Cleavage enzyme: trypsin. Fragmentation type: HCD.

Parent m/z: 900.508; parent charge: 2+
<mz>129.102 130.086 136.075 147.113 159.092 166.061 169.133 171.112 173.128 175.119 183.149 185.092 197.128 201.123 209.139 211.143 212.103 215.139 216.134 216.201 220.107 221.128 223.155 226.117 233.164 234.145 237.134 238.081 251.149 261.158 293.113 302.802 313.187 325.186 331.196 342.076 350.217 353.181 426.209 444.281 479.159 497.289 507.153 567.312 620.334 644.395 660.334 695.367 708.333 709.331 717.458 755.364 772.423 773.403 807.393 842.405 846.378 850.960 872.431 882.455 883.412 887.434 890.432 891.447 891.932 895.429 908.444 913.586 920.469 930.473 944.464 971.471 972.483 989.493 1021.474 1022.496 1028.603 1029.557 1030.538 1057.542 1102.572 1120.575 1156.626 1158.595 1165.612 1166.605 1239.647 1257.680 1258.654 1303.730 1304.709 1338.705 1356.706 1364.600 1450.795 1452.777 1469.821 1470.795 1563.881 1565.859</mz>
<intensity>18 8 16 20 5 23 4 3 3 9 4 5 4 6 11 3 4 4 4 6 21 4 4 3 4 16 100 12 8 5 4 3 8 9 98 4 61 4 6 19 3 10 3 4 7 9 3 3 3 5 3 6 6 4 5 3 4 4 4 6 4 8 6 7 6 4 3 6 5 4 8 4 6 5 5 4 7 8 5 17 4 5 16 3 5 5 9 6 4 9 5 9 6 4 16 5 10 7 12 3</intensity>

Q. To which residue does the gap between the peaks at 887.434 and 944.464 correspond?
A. The interval measures 57.030 and matches glycine (G), residue mass 57.021.

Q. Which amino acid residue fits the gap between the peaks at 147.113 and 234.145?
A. A difference of 87.032 is observed; it matches serine (S), residue mass 87.032.

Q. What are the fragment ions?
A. 129.10 [y1-H2O], 130.09 [y1-NH3], 147.11 [y1], 171.11 [GL internal], 173.13 [VT-CO internal], 183.15 [IP-CO internal], 185.09 [PS internal], 201.12 [VT internal], 209.14 [a2], 211.14 [IP internal], 216.13 [y2-H2O], 223.16 [HI-CO internal], 233.16 [IF-CO internal], 234.15 [y2], 237.13 [b2], 251.15 [HI internal], 261.16 [IF internal], 313.19 [y3-H2O], 331.20 [y3], 350.22 [b3], 444.28 [y4], 497.29 [b4], 620.33 [b11-H2O²⁺], 644.40 [y6], 772.42 [b6], 850.96 [y15²⁺], 887.43 [b7], 913.59 [y9], 944.46 [b8], 1028.60 [y10], 1029.56 [a9], 1057.54 [b9], 1156.63 [b10], 1239.65 [b11-H2O], 1257.68 [b11], 1303.73 [y12], 1338.71 [b12-H2O], 1356.71 [b12], 1450.80 [y13], 1452.78 [b13-NH3], 1469.82 [b13], 1563.88 [y14]

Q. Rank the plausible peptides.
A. VHIFFQDGLVTVIPSK
Conf.: confident, 99%
Other contenders: -

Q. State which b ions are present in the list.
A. b2, b3, b4, b6, b7, b8, b9, b10, b11, b12 and b13.

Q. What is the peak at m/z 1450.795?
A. The signal at m/z 1450.795 is annotated y13: the last 13 residues (FFQDGLVTVIPSK), charge 1+.

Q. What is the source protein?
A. Mucin-2 (Fcgbp, E9Q9C6), residues 2472 to 2487.

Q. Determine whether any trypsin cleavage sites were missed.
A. No site was missed.